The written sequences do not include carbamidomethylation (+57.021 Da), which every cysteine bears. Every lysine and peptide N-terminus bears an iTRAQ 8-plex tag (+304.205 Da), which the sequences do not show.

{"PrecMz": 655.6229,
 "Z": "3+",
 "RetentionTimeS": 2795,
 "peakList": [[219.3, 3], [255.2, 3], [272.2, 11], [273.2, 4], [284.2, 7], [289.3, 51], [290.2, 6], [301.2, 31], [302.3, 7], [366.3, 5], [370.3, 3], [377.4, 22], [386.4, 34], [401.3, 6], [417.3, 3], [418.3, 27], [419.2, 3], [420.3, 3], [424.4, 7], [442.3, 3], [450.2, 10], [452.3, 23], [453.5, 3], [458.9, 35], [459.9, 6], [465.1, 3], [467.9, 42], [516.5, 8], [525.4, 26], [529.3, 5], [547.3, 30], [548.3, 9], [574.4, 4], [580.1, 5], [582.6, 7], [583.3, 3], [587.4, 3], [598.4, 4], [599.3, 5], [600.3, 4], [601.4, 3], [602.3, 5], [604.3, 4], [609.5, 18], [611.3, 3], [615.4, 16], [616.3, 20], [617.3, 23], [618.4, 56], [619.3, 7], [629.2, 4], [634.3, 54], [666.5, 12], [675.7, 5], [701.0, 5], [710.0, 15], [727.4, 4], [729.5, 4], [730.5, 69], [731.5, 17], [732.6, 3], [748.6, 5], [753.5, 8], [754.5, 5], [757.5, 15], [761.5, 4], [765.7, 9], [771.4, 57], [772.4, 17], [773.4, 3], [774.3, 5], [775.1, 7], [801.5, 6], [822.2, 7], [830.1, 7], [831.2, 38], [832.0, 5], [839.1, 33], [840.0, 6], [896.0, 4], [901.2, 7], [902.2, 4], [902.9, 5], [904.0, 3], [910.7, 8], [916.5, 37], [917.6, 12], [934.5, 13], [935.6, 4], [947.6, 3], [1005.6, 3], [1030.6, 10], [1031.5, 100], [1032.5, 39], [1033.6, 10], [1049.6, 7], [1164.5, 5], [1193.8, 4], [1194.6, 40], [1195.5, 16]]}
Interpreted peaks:
b6 1031.5
b3 730.5
y6 771.4
y10(2+) 618.4
y5 634.3
y2 289.3
y7(2+) 467.9
b7 1194.6
b6 M+1 1032.5
b5 916.5
b5(2+) or y7-18(2+) 458.9
y6(2+) 386.4
b11(2+) 839.1
y4 547.3
y3 418.3
y8(2+) 525.4
b1 452.3
y5-17 617.3
y6-18(2+) 377.4
y5-18 616.3
y10-18(2+) 609.5
y6 M+1 772.4
b3 M+1 731.5
b7 M+1 1195.5
b2 615.4
y12(2+) 757.5
b9(2+) 710.0
y7 934.5
b8(2+) 666.5
b5 M+1 917.6
y2-17 272.2
y4 M+1 548.3
b6(2+) or y8-18(2+) 516.5
a1 424.4
y8 1049.6
b4 801.5
y9 1164.5
y4-18 529.3
y7 M+1 935.6
b12(2+) 896.0
y3 M+1 419.2
b1 M+1 453.5
a2 587.4
Ranking: {"FYDADDYHSEENR": "almost certain, 99%"}
Calculated mass: 1963.8491 Da
Backbone bonds with an ion: 12 of 12
Source protein: Probable gluconokinase (Idnk, Q32PY9)
Observed mass: 1963.847 Da

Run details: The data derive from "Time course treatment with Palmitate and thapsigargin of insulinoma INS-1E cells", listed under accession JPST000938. The biological source of the sample is Rattus rattus. Sample details: material: INS-1E insulinoma cells; strain: INS-1E. The peptides come from proteins digested with trypsin. The mass spectrometer used was LTQ Orbitrap Velos, with CID as the fragmentation method. Low-resolution MS/MS; allow 0.5 m/z on fragment masses.